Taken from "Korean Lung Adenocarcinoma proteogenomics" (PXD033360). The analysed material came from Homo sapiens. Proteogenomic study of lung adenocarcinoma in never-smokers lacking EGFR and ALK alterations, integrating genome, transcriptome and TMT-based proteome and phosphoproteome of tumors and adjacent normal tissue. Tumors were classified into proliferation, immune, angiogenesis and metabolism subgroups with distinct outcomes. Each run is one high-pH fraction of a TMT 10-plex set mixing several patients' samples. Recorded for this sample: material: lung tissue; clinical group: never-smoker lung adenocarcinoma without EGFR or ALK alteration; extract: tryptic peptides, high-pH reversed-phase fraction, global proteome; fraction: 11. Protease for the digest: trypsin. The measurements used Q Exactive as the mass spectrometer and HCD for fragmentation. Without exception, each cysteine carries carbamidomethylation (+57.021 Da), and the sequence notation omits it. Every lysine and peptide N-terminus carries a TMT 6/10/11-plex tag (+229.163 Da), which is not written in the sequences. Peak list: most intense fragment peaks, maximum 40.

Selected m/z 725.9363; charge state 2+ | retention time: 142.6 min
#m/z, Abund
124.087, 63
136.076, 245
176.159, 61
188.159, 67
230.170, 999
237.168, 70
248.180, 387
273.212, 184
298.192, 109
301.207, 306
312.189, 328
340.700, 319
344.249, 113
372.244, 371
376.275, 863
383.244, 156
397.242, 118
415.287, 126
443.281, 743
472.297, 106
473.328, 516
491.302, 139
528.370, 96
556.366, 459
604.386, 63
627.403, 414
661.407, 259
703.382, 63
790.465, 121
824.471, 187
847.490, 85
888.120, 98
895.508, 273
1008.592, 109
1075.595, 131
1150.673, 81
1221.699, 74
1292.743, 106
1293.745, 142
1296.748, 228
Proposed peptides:
- AAALAYGLDK	0.50
- AAAIAYGLDK	0.50
These differ only by I and L, which have the same mass.
Precursor neutral mass: 1449.858 Da
Identified fragments for the leading candidate: 376.28 -> y1+, 491.30 -> y2+, 604.39 -> y3+, 661.41 -> y4+, 824.47 -> y5+, 895.51 -> y6+, 1008.59 -> y7+, 1150.67 -> y9+, 301.21 -> b1+, 372.24 -> b2+, 443.28 -> b3+, 556.37 -> b4+, 627.40 -> b5+, 790.47 -> b6+, 847.49 -> b7+, 1075.60 -> b9+, 273.21 -> a1+, 344.25 -> a2+, 415.29 -> a3+, 528.37 -> a4+, 136.08 -> imm. Y, 230.17 -> whole tag